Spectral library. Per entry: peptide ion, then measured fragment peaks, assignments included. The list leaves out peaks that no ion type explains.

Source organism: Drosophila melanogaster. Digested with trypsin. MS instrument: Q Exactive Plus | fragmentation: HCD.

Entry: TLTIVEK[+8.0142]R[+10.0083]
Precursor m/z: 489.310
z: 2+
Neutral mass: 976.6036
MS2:
763.480 0.624 "y6"
662.432 0.189 "y5"
549.348 0.290 "y4"
480.304 0.181 "precursor-H2O^2+"
450.280 0.081 "y3"
438.786 0.055 "y7^2+"
382.244 0.340 "y6^2+"
321.237 0.138 "y2"
316.187 0.117 "b3"
298.177 0.062 "b3-H2O"
215.139 0.498 "b2"
187.144 1.000 "a2"
185.127 0.122 "y1"
102.055 0.080 "Imm-E"
86.097 0.655 "Imm-L/I"
84.045 0.127 "Imm-E-H2O"
74.061 0.086 "a1"
72.082 0.732 "Imm-V"
END
Reliability: 99%

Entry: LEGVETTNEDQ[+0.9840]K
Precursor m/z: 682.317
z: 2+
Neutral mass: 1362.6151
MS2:
1250.539 0.083 "y11"
1232.526 0.028 "y11-H2O"
1121.497 1.000 "y10"
1103.485 0.051 "y10-H2O"
1064.473 0.097 "y9"
965.407 0.900 "y8"
947.396 0.148 "y8-H2O"
836.364 0.494 "y7"
735.316 0.215 "y6"
673.313 0.097 "precursor-H2O^2+"
634.269 0.100 "y5"
625.771 0.034 "y11^2+"
552.248 0.033 "y10-H2O^2+"
528.268 0.051 "b5"
520.227 0.053 "y4"
500.272 0.045 "a5"
483.209 0.028 "y8^2+"
415.183 0.038 "internal-EGVE"
399.224 0.163 "b4"
391.181 0.077 "y3"
371.229 0.449 "a4"
300.156 0.533 "b3"
286.140 0.107 "internal-EGV"
276.156 0.119 "y2"
268.129 0.065 "internal-EGV-H2O"
258.145 0.093 "y2-H2O"
243.134 0.990 "b2"
215.139 0.986 "a2"
187.072 0.054 "internal-EG"
157.097 0.105 "internal-GV"
147.113 0.086 "y1"
130.087 0.033 "y1-NH3"
129.103 0.293 "y1-H2O"
102.055 0.098 "Imm-E"
END
Reliability: 99%